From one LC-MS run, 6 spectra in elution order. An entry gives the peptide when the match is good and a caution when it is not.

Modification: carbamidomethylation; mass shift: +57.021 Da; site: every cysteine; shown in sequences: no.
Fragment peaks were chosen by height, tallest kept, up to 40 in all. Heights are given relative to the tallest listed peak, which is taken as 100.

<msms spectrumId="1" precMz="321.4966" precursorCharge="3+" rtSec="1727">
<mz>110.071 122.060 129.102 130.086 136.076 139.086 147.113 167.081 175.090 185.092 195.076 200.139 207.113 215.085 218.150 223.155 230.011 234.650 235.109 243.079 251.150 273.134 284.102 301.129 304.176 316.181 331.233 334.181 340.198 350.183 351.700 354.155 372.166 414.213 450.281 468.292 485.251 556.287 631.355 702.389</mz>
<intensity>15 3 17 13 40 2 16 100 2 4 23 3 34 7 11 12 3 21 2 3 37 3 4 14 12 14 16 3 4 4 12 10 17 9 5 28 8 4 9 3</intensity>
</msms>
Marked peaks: 147.113 y1 +K, 218.150 y2 +A, 331.233 y3 +L, 468.292 y4 +H, 234.650 y4++, 631.355 y5 +Y, 316.181 y5++, 702.389 y6 +A, 351.700 y6++, 129.102 y1-H2O, 130.086 y1-NH3, 200.139 y2-H2O, 450.281 y4-H2O, 243.079 b2-H2O, 372.166 int(AYH), 414.213 int(YHL), 485.251 int(AYHL), 110.071 imm(H), 136.076 imm(Y)
Top hit: EMAYHLAK
Match probability: 99%
Modified residues: none
Molecular formula: C43H67N11O12S
Share of listed intensity explained: 47%
Backbone bonds with an ion: 6 of 7
Source protein: 11-beta-hydroxysteroid dehydrogenase 1 (HSD11B1, P28845)
Order taken from the database: E1-M2

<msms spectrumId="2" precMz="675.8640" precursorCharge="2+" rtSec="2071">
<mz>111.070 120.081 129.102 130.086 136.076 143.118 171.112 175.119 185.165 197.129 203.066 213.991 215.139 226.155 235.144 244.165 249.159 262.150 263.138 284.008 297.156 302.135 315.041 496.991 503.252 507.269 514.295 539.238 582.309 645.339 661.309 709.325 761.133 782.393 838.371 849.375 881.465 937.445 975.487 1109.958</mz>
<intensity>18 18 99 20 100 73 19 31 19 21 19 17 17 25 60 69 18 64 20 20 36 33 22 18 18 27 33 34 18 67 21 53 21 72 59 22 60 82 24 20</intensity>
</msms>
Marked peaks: 244.165 y2 +PK, 514.295 y5 +QAA, 645.339 y6 +M, 782.393 y7 +H, 881.465 y8 +V, 129.102 y1-H2O, 130.086 y1-NH3, 226.155 y2-H2O
Top hit: (ac)-AVSGIVHMQAAPK
Match probability: 90%
Modified residues: acetylation on the N-terminus
Molecular formula: C59H99N17O17S
Share of listed intensity explained: 30%
Backbone bonds with an ion: 5 of 12
Source protein: 11-beta-hydroxysteroid dehydrogenase 1 (HSD11B1, P28845)
Order taken from the database: A1-I5, Q9-A11, P12-K13

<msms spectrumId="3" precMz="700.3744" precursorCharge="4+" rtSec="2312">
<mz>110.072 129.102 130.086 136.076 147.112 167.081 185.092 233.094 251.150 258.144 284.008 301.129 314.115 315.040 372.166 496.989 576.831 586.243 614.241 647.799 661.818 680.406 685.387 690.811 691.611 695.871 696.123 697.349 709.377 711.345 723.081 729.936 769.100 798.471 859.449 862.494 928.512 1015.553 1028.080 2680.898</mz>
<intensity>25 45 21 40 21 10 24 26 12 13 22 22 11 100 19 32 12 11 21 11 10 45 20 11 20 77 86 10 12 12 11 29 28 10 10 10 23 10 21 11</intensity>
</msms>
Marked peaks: 147.112 y1 +K, 680.406 y12++, 729.936 y13++ +V, 798.471 y14++ +H, 862.494 y16++ +GA, 685.387 y19+++ +AKM, 723.081 y20+++ +L, 129.102 y1-H2O, 130.086 y1-NH3, 258.144 y2-NH3, 314.115 b3-H2O, 614.241 b5-H2O, 661.818 b12-H2O++, 711.345 b13-H2O++, 233.094 a2, 695.871 prec-H2O++++, 696.123 prec-NH3++++, 251.150 int(HL), 301.129 int(YH), 372.166 int(AYH), 110.072 imm(H), 136.076 imm(Y)
Top hit: EMAYHLAKMGAHVVVTARSKETLQK
Match probability: 90%
Modified residues: none
Molecular formula: C122H204N36O35S2
Share of listed intensity explained: 61%
Backbone bonds with an ion: 7 of 24
Source protein: 11-beta-hydroxysteroid dehydrogenase 1 (HSD11B1, P28845)
Order taken from the database: E1-H5, A7-M9, G10-A11, V14-Q24

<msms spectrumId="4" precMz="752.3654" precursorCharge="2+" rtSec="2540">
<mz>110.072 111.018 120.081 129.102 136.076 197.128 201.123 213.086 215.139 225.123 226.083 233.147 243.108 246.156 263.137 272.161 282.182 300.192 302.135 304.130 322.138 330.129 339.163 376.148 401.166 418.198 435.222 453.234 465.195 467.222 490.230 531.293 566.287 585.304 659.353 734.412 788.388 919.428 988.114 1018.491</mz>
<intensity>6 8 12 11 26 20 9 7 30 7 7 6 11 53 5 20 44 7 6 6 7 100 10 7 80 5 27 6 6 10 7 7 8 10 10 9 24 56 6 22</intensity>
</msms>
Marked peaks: 246.156 y2 +AR, 418.198 y4 +GD, 531.293 y5 +L, 659.353 y6 +Q, 788.388 y7 +E, 919.428 y8 +M, 1018.491 y9 +V, 225.123 b2-H2O, 339.163 b3-H2O, 467.222 b4-H2O, 566.287 b5-H2O, 215.139 a2
Top hit: ELNQVMEQLGDAR isolated at M+1
Match probability: 90%
Modified residues: none
Molecular formula: C61H103N19O23S
Share of listed intensity explained: 34%
Backbone bonds with an ion: 7 of 12
Source protein: Structural maintenance of chromosomes protein 1A (SMC1A, Q14683)
Order taken from the database: E1-Q4, G10-D11, A12-R13

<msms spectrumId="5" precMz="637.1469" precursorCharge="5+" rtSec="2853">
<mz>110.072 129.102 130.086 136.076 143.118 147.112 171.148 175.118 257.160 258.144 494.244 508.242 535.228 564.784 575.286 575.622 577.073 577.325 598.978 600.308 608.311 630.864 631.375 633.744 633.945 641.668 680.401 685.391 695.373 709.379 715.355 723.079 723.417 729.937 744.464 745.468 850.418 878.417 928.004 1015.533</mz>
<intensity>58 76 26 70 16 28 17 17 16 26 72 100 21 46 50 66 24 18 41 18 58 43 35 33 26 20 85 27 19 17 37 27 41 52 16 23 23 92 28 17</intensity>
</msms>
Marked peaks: 147.112 y1 +K, 630.864 y11++, 680.401 y12++ +V, 729.937 y13++ +V, 928.004 y17++, 685.391 y19+++ +AK, 723.079 y20+++ +L, 715.355 b7, 878.417 b8 +Y, 508.242 b9++ +H, 564.784 b10++ +L, 600.308 b11++ +A, 575.286 b16+++, 608.311 b17+++ +V, 129.102 y1-H2O, 130.086 y1-NH3, 257.160 y2-H2O, 258.144 y2-NH3, 143.118 a2, 850.418 a8, 633.744 prec-NH3^5, 110.072 imm(H), 136.076 imm(Y), 575.622 b16+++ 13C, 633.945 prec-NH3^5 13C, 723.417 y20+++ 13C
Top hit: GIGREMAYHLAKMGAHVVVTARSKETLQK
Match probability: 90%
Modified residues: none
Molecular formula: C138H233N43O39S2
Share of listed intensity explained: 77%
Backbone bonds with an ion: 10 of 28
Source protein: 11-beta-hydroxysteroid dehydrogenase 1 (HSD11B1, P28845)
Order taken from the database: G1-A7, M13-H16, V19-Q28

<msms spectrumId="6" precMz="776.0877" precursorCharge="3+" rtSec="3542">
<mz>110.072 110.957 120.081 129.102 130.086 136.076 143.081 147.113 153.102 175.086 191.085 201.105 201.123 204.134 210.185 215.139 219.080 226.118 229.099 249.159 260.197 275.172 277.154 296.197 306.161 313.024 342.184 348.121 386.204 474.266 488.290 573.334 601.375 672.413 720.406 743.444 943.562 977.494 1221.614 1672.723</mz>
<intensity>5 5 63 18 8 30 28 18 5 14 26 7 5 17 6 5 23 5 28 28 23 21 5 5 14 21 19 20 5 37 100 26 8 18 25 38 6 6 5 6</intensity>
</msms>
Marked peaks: 147.113 y1 +K, 260.197 y2 +L, 488.290 y4 +PM, 601.375 y5 +L, 672.413 y6 +A, 743.444 y7 +A, 943.562 y9 +TV, 219.080 b2 +SM, 348.121 b3 +E, 129.102 y1-H2O, 130.086 y1-NH3, 191.085 a2, 143.081 int(AA), 201.105 int(PM-CO), 201.123 int(LS), 215.139 int(LT), 229.099 int(PM), 342.184 int(LPM), 120.081 imm(F), 136.076 imm(Y)
Top hit: SMEVN(deam)FLSYVVLTVAALPMLK
Match probability: 75%
Competing matches: SMEVNFLSYVVLTVAALPMLK isolated at M+1 - 15%
Source protein: 11-beta-hydroxysteroid dehydrogenase 1 (HSD11B1, P28845)

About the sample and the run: The specimen is from Homo sapiens. Enzyme used for proteolysis: trypsin. Fragmentation was done with HCD.